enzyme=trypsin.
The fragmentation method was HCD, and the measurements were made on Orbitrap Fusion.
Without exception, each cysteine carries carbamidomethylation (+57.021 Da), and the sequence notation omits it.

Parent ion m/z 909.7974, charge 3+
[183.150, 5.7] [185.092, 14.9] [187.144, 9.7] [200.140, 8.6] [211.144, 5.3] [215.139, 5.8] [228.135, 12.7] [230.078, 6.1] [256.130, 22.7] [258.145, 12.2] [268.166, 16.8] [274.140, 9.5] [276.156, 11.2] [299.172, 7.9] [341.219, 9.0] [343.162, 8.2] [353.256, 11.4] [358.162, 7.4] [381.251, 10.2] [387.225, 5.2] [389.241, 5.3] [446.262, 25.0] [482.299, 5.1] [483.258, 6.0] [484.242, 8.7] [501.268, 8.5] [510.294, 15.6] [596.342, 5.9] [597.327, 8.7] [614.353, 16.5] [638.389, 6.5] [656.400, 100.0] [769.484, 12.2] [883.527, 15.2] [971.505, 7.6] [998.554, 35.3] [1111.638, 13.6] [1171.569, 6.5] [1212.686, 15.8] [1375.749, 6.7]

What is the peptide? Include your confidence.
TTALNILEDMSYYTIDNLPLGLEK [99%]

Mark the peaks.
internal LP-CO	183.150
b2-H2O	185.092
internal TI-CO	187.144
internal LN-CO	200.140
internal LP	211.144
internal TI	215.139
internal LN	228.135
internal DN	230.078
b3-H2O	256.130
y2-H2O	258.145
internal PLG	268.166
b3	274.140
y2	276.156
internal ALN	299.172
internal LNI	341.219
internal IDN	343.162
internal LED	358.162
internal LPLG	381.251
b4	387.225
y3	389.241
y4	446.262
b5-H2O	483.258
b5-NH3	484.242
b5	501.268
internal PLGLE	510.294
b6-H2O	596.342
b6-NH3	597.327
b6	614.353
y6-H2O	638.389
y6	656.400
y7	769.484
y8	883.527
b9	971.505
y9	998.554
y10	1111.638
b11-H2O	1171.569
y11	1212.686
y12	1375.749